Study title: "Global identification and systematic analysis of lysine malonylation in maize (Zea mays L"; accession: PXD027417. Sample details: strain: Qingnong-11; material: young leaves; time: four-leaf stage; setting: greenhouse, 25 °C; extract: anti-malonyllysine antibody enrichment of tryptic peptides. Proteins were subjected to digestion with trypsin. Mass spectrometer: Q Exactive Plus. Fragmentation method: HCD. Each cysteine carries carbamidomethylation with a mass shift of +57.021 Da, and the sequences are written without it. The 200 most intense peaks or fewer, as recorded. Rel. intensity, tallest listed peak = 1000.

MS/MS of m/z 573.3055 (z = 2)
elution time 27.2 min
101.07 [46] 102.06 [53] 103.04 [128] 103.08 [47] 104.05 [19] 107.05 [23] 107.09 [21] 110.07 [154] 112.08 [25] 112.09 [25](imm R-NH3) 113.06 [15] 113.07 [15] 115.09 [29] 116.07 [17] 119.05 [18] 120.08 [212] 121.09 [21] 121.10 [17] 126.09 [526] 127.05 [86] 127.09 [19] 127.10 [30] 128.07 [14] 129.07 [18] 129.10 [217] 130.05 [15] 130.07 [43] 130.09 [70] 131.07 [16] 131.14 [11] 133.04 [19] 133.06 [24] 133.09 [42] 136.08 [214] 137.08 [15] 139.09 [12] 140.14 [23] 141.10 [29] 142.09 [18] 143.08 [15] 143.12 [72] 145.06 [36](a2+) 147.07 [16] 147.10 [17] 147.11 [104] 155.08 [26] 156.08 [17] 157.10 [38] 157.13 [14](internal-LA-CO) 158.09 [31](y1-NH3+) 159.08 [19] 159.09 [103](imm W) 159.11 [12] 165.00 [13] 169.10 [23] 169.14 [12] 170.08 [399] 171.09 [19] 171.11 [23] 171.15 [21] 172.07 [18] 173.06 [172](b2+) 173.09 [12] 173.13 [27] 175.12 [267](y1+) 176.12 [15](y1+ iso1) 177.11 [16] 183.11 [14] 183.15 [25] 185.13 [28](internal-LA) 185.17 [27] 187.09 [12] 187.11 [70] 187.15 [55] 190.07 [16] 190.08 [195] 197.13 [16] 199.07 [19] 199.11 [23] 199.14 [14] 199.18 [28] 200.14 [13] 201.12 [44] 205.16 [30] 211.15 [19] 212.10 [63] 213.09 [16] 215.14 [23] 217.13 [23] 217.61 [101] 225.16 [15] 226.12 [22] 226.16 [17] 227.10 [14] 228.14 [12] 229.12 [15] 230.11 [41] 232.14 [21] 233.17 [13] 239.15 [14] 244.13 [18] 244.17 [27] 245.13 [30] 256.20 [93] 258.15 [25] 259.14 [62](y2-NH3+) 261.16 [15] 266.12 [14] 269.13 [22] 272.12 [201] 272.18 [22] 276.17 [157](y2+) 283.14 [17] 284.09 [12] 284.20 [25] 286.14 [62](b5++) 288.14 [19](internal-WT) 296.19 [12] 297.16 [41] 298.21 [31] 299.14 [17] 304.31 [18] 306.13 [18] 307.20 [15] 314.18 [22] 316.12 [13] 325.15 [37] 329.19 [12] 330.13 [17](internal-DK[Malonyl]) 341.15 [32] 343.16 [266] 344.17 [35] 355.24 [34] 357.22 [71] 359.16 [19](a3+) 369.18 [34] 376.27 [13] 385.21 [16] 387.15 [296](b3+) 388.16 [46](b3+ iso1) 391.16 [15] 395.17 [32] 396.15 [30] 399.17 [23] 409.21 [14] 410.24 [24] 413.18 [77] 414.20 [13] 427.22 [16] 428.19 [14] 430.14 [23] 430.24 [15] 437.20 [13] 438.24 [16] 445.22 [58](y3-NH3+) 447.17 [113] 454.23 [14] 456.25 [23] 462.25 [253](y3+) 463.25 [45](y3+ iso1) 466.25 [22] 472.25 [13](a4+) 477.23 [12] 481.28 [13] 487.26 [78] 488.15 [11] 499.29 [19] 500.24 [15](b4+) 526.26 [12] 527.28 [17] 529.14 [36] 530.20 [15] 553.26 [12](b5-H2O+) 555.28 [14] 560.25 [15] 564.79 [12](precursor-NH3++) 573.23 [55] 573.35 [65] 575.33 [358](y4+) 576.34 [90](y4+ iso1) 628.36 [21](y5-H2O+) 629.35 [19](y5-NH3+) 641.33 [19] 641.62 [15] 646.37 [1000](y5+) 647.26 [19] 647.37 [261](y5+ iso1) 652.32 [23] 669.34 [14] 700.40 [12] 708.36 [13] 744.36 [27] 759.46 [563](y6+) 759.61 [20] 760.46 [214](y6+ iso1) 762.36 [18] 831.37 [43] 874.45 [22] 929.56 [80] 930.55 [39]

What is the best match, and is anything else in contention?
GDK[Malonyl]LALWTR - 99%

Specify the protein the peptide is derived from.
Eukaryotic translation initiation factor isoform 4E-2 (O81482), residues 162 to 170 (other genes whose proteins hold it: 6).

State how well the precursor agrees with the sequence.
From the calculated m/z, 573.3011, an error of +7.7 ppm follows.